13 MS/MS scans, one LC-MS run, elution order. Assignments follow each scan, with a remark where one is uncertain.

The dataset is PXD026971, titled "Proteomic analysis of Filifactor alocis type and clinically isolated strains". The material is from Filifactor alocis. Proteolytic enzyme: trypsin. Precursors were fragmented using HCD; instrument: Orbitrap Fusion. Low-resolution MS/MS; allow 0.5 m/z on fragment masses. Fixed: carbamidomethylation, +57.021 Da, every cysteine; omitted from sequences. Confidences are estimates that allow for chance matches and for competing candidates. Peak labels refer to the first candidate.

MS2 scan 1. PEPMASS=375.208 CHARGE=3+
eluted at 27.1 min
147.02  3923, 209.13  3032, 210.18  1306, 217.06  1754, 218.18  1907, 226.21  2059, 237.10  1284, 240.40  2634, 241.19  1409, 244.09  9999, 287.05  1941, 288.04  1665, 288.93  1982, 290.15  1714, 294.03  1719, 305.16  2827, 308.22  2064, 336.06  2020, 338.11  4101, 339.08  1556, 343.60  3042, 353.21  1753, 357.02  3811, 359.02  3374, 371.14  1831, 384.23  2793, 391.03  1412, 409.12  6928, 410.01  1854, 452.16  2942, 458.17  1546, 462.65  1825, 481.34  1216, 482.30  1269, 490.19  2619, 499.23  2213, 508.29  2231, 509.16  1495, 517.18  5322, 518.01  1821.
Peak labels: y1 147.02 | y2 244.09 | b3 338.11 | b4 409.12 | b4 13C 410.01 | b5-H2O 490.19 | b5 508.29 | y5 517.18 | y5 13C 518.01
Suggested sequence: TVHAVVN(+0.98)GTPK
Match probability: 95%
Close rivals: none close
Matched intensity: 38%
Protein: Large ribosomal subunit protein bL28 (rpmB, D6GR09)
Order not fixed by the main ion series: T1-H3, N7-T9

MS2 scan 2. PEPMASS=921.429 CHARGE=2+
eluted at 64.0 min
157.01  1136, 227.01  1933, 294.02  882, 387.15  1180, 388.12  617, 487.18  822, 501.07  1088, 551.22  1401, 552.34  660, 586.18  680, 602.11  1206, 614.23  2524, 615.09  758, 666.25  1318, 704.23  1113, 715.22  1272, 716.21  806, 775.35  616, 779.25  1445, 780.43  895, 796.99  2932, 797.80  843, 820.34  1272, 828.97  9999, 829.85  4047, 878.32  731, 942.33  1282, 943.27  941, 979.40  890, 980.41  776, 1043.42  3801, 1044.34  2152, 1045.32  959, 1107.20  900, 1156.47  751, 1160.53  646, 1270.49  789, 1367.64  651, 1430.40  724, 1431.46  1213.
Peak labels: a2 157.01 | y2 294.02 | y5 551.22 | y5 13C 552.34 | y6 666.25 | y7 779.25 | y14²⁺ 828.97 | y8 942.33 | y8 13C 943.27 | y9 1043.42 | y9 13C 1044.34 | y10 1156.47 | y11 1270.49
Suggested sequence: AIPECNITYIDGAEM(+15.99)K isolated at M+1
Match probability: 99%
Close rivals: none close
Matched intensity: 45%
Protein: Uncharacterized protein (HMPREF0389_01271, D6GT33)
Order not fixed by the main ion series: A1-I2, P3-C5, G12-E14, M15-K16

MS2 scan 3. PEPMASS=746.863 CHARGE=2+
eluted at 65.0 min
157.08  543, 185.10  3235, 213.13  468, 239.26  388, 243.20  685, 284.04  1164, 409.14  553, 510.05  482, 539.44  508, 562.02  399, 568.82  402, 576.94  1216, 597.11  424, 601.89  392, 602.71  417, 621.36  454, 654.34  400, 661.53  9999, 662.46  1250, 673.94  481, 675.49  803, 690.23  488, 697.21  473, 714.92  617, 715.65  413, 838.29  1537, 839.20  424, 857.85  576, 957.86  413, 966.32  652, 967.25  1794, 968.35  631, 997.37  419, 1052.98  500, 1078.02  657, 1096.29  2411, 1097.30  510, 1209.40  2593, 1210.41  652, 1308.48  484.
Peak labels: a2 157.08 | b2 185.10 | b3 284.04 | y3 409.14 | y12²⁺ 690.23 | y7 838.29 | y7 13C 839.20 | y8 967.25 | y8 13C 968.35 | y9 1096.29 | y9 13C 1097.30 | y10 1209.40 | y10 13C 1210.41 | y11 1308.48
Suggested sequence: IAVLEEANDEN(+0.98)FK
Match probability: 65%
Close rivals: IAVLEEAN(+0.98)DENFK [25%]
The doubt is over which residue is modified.
Protein: ABC transporter, substrate-binding protein, family 5 (HMPREF0389_00804, D6GQ29)

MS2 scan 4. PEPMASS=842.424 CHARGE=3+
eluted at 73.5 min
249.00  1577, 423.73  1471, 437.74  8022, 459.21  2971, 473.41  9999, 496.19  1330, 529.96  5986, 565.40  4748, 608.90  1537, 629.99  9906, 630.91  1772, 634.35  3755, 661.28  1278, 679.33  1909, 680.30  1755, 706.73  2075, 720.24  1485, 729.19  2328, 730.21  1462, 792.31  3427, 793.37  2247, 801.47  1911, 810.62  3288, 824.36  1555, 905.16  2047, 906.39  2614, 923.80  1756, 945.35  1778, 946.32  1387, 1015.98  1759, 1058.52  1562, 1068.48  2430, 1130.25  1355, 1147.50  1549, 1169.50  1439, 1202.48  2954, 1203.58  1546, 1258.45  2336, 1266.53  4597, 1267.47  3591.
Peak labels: b5²⁺ 249.00 | b9²⁺ 437.74 | b10²⁺ 473.41 | b5 496.19 | b11²⁺ 529.96 | b12²⁺ 565.40 | b13²⁺ 629.99 | y5-H2O 661.28 | y5 679.33 | b15²⁺ 729.19 | y6 792.31 | y6 13C 793.37 | b16-H2O²⁺ 801.47 | b16²⁺ 810.62 | b18²⁺ 923.80 | b10 945.35 | b11 1058.52 | y8 1068.48 | y9 1169.50 | b13 1258.45 | y10 1266.53 | y10 13C 1267.47
Suggested sequence: SGDHVALGHALAEPTYLLEEM(+15.99)VR isolated at M+1
Match probability: 99%
Close rivals: none close
Matched intensity: 69%
Protein: 4-hydroxybutyrate coenzyme A transferase (cat, D6GQD7)
Order not fixed by the main ion series: S1-V5, A6-H9, E19-R23

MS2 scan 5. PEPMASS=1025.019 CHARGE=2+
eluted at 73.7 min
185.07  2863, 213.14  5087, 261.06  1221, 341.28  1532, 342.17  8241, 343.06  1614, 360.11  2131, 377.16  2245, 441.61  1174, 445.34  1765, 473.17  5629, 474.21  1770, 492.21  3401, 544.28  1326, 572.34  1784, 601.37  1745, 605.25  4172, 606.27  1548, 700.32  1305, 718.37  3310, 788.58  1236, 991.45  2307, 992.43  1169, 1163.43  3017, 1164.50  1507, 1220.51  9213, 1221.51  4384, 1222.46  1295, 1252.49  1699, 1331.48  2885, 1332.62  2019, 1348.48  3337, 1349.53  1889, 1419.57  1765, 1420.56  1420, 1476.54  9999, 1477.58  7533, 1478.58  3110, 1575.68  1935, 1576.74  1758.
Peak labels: a2 185.07 | b2 213.14 | b3 342.17 | y3-NH3 360.11 | y3 377.16 | b4 473.17 | b4 13C 474.21 | y4 492.21 | a5 544.28 | b5 572.34 | a6 601.37 | y5 605.25 | y5 13C 606.27 | b7 700.32 | y6 718.37 | y16²⁺ 788.58 | y9 991.45 | y9 13C 992.43 | y11 1163.43 | y11 13C 1164.50 | y12 1220.51 | y12 13C 1221.51 | y13-NH3 1331.48 | y13-NH3 13C 1332.62 | y13 1348.48 | y13 13C 1349.53 | y14 1419.57 | y14 13C 1420.56 | y15 1476.54 | y15 13C 1477.58 | y16 1575.68 | y16 13C 1576.74
Suggested sequence: LVEMVGAQGGDSSVILDTEK isolated at M+1
Match probability: 99%
Close rivals: none close
Matched intensity: 89%
Protein: Pyrimidine-nucleoside phosphorylase (pyn, D6GQN5)
Order not fixed by the main ion series: L1-V2, G10-D11, S12-V14, T18-K20

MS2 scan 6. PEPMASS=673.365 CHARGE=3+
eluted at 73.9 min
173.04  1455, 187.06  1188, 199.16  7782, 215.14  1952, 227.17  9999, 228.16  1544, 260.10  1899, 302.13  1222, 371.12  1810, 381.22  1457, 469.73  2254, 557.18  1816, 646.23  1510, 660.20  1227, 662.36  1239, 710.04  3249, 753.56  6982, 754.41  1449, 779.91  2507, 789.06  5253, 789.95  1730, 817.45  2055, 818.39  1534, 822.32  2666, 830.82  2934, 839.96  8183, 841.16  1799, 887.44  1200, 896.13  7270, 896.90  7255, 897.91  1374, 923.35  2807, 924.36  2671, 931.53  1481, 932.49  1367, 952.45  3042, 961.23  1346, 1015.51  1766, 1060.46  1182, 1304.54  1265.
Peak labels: a2 199.16 | b2 227.17 | y2 260.10 | y3-NH3 371.12 | y5-NH3 557.18 | y13²⁺ 710.04 | y14²⁺ 753.56 | y15-H2O²⁺ 779.91 | y15²⁺ 789.06 | y7 822.32 | y17²⁺ 896.13 | y8 923.35 | y18²⁺ 952.45 | y9 1060.46 | y11 1304.54
Suggested sequence: ILLTASGGPFHTFTGEQLK isolated at M+1
Match probability: 99%
Close rivals: none close
Matched intensity: 53%
Protein: 1-deoxy-D-xylulose 5-phosphate reductoisomerase (dxr, D6GQE8)
Order not fixed by the main ion series: L3-T4, P9-F10, F13-Q17, L18-K19

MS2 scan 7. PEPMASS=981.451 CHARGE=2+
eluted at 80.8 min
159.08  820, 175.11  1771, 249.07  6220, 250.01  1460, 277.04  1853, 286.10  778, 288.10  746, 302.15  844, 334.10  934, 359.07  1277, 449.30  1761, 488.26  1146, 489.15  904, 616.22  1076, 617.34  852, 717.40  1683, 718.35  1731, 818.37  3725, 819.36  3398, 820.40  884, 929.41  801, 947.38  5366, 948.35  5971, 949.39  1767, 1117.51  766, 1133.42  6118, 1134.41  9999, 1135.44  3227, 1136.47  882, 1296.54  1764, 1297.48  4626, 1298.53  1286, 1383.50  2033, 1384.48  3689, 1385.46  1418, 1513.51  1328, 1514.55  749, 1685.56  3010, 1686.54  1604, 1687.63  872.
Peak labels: Imm-W 159.08 | y1 175.11 | a2 249.07 | b2 277.04 | y2 288.10 | b3 334.10 | y3 359.07 | b4 449.30 | y4 488.26 | y5 616.22 | y6 717.40 | y7 818.37 | y8-H2O 929.41 | y8 947.38 | y9 1133.42 | y10 1296.54 | y11 1383.50
Suggested sequence: YLGDESYWETTQEALR isolated at M+1
Match probability: 98%
Close rivals: none close
Matched intensity: 43%
Protein: Threonine--tRNA ligase (thrS, D6GSX3)
Order not fixed by the main ion series: Y1-L2

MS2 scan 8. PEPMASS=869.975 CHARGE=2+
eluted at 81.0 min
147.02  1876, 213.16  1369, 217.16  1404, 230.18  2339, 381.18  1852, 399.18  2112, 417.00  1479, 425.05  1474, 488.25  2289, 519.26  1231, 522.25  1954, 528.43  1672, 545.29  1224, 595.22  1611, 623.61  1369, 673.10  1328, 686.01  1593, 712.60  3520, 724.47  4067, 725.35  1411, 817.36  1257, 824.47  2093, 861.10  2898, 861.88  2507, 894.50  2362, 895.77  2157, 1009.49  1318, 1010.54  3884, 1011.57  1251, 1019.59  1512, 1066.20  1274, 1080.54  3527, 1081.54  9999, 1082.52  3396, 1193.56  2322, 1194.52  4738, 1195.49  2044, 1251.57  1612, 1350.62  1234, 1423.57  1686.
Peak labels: y1 147.02 | b2 217.16 | b4-H2O 399.18 | b4 417.00 | y4 488.25 | b5 545.29 | y6 724.47 | y6 13C 725.35 | y8 894.50 | y9 1009.49 | y10 1080.54 | y11 1193.56
Suggested sequence: ESVTQIADAVHVVLEK isolated at M+1
Match probability: 98%
Close rivals: none close
Matched intensity: 28%
Protein: Cell shape-determining protein MreB (mreB, D6GR72)
Order not fixed by the main ion series: E1-S2, V3-T4, A9-V10, H11-V12, V13-E15

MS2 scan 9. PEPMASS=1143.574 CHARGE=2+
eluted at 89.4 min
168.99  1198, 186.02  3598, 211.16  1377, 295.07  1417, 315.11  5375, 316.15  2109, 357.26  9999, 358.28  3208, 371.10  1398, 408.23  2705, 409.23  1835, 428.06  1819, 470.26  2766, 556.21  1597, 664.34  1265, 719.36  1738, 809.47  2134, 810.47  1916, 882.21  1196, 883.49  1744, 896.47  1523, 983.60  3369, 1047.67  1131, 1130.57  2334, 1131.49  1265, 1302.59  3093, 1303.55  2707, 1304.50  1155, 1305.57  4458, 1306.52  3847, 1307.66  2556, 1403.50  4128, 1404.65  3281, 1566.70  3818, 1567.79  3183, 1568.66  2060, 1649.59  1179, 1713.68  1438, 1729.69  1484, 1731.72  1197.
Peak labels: b2-NH3 168.99 | b2 186.02 | b3 315.11 | y3 357.26 | y3 13C 358.28 | b4 428.06 | y4 470.26 | b5 556.21 | b6 719.36 | y7 809.47 | b7 882.21 | y8 896.47 | y9 983.60 | y10 1130.57 | y10 13C 1131.49 | y12 1302.59 | y12 13C 1303.55 | y13 1403.50 | y13 13C 1404.65 | y14 1566.70 | y14 13C 1567.79 | y15 1729.69
Suggested sequence: GQEIQYYTGDFSSPEIIPIK isolated at M+1
Match probability: 99%
Close rivals: none close
Matched intensity: 65%
Protein: Uncharacterized protein (HMPREF0389_01322, D6GT84)
Order not fixed by the main ion series: G1-Q2, G9-D10, P14-I16, P18-K20

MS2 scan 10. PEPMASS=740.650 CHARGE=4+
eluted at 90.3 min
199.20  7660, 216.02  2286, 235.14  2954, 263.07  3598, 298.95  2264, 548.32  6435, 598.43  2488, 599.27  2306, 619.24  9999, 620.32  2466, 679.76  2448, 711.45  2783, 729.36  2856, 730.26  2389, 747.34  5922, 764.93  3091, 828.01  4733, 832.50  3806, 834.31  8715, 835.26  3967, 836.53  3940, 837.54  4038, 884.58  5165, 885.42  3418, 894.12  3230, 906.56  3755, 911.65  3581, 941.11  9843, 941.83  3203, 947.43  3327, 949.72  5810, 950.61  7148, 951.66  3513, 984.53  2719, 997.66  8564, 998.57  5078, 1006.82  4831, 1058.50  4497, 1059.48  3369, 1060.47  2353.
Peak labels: a2 199.20 | y4 548.32 | y5 619.24 | y5 13C 620.32 | b12²⁺ or y13-NH3²⁺ 711.45 | y6-H2O 729.36 | y6 747.34 | b7 832.50 | y7 834.31 | y7 13C 835.26 | b16²⁺ 906.56 | y24³⁺ 911.65 | y8 947.43 | b18²⁺ 1006.82 | b9 1058.50 | b9 13C 1059.48
Suggested sequence: ILPLEEHLIPEHVYAGSLLSQAEMIR isolated at M+1
Match probability: 90%
Close rivals: none close
Matched intensity: 45%
Protein: 5-methylthioadenosine/S-adenosylhomocysteine deaminase (mtaD, D6GSF6)
Order not fixed by the main ion series: P3-H7, P10-G16, S17-L18, E23-R26

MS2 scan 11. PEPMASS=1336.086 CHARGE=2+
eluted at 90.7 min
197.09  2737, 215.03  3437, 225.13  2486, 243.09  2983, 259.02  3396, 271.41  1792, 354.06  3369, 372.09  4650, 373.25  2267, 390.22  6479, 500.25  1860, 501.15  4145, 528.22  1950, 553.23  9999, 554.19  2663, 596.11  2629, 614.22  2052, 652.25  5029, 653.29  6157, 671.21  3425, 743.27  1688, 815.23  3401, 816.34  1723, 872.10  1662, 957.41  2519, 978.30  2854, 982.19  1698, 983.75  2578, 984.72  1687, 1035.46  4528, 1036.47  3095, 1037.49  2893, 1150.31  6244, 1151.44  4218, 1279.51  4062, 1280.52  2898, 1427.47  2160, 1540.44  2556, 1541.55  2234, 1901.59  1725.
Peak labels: a2 215.03 | b2-H2O 225.13 | b2 243.09 | y2-NH3 259.02 | b3-H2O 354.06 | b3 372.09 | y3 390.22 | b4 501.15 | y4 553.23 | y4 13C 554.19 | b5-H2O 596.11 | b5 614.22 | y5 652.25 | b6-H2O 653.29 | b6 671.21 | y6 815.23 | y6 13C 816.34 | y7 978.30 | y8 1035.46 | y8 13C 1036.47 | y9 1150.31 | y9 13C 1151.44 | y10 1279.51 | y10 13C 1280.52 | y12 1540.44 | y12 13C 1541.55
Suggested sequence: ELEELGVNDMNFEN(+0.98)GYYVYNEK isolated at M+1
Match probability: 90%
Close rivals: none close
Matched intensity: 78%
Protein: Uncharacterized protein (HMPREF0389_01239, D6GT02)
Order not fixed by the main ion series: E1-L2, V7-M10, N11-F12, N20-K22

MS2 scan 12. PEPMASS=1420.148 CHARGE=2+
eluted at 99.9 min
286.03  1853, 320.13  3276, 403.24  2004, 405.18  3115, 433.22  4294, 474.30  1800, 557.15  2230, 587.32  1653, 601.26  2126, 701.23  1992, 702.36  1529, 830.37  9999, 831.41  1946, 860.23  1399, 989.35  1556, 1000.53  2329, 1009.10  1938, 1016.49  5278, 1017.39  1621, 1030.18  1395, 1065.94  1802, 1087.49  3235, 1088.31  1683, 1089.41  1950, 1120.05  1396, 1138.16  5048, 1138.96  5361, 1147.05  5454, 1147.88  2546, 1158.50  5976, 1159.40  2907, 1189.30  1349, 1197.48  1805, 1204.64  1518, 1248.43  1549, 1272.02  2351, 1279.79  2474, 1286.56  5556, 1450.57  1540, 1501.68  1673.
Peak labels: b3 286.03 | y3 403.24 | a4 405.18 | b4 433.22 | y5 587.32 | y6 701.23 | y7 830.37 | y7 13C 831.41 | a9 989.35 | b9-NH3 1000.53 | y8 1016.49 | b9 1017.39 | y9 1087.49 | y9 13C 1088.31 | y18-H2O²⁺ 1089.41 | y19-H2O²⁺ 1138.16 | y19²⁺ 1147.05 | y10 1158.50 | y10 13C 1159.40 | y11 1286.56
Suggested sequence: IDGFLPNMEEENYQAAWENALNNR isolated at M+1
Match probability: 99%
Close rivals: none close
Matched intensity: 63%
Protein: phosphoenolpyruvate carboxykinase (ATP) (HMPREF0389_01410, D6GTH2)
Order not fixed by the main ion series: I1-G3, P6-E9, E10-Y13, A20-L21, N22-R24

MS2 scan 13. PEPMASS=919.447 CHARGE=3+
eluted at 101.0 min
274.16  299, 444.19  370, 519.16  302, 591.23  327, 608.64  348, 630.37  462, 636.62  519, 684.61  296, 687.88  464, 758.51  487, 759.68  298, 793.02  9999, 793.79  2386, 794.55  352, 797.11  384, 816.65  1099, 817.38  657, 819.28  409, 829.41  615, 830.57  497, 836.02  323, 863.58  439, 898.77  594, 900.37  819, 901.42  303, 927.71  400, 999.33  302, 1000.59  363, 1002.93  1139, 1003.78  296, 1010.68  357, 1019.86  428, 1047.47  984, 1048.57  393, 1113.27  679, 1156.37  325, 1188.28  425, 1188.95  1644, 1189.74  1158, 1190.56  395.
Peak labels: y2 274.16 | y4 444.19 | b6 591.23 | y6 630.37 | y7 758.51 | y7 13C 759.68 | y8 829.41 | y9 900.37 | y9 13C 901.42 | b19²⁺ 999.33 | y10 or b10 1047.47 | b22²⁺ 1156.37
Suggested sequence: AGM(+15.99)TVDDIDLFEANEAFAAQSVAVVR isolated at M+1
Match probability: 90%
Close rivals: none close
Matched intensity: 17%
Protein: Acetyl-CoA acetyltransferase (HMPREF0389_00745, D6GPX2)
Order not fixed by the main ion series: A1-D6, D7-F17, S21-V22, A23-V24, V25-R26